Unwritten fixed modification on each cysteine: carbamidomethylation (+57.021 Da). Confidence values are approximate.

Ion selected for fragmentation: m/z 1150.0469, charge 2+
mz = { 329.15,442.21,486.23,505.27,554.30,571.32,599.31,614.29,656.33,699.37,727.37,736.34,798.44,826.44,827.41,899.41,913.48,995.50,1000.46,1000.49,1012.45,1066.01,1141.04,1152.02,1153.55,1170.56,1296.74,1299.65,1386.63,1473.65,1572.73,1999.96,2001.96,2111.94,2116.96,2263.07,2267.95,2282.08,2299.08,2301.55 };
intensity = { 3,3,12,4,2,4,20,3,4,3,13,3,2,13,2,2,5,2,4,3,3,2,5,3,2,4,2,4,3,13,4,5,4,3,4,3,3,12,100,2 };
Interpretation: HKSNITFNNNDTVSFLEYR
Match confidence: 0.60
Other contenders: none found
Peak labels: y5 at 727.37; y7 at 913.48; y12(2+) at 736.34; b10 at 1170.56; b12 at 1386.63; b14 at 1572.73; precursor-H2O(2+) at 1141.04; precursor at 2299.08

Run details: Sample organism: Homo sapiens. Recorded for this sample: strain: FreeStyle 293-F; material: cells; treatment: GIP (1-42); dose: 1 µM; time: 10 min. enzyme=trypsin.